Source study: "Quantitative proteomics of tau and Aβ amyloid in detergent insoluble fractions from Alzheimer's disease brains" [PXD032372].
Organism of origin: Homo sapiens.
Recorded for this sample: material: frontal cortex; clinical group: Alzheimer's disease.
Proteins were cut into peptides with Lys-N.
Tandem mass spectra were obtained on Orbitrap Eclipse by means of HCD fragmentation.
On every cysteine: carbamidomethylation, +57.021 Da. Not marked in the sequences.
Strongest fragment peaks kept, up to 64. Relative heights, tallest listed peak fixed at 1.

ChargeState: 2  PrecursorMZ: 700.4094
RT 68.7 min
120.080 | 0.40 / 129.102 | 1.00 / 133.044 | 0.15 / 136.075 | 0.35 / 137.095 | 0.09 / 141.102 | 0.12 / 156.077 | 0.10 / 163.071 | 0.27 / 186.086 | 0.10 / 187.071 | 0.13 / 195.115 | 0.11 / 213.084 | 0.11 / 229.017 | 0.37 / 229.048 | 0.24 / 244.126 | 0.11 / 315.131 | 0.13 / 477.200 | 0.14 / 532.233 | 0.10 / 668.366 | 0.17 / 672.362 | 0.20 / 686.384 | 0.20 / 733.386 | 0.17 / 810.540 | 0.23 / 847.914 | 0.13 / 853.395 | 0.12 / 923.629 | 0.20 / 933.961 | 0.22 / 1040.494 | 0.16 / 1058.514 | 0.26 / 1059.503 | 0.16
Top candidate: KDVKLLLLGAGESG
Estimated confidence: 90%
Formula: C62H110N16O20 | Matched intensity: 15% | Species: Homo sapiens | Neutral mass: 1398.804 Da
Peak labels: 163.071: y2+ | 810.540: b7+ | 923.629: b8+ | 477.200: y6+ | 244.126: b2+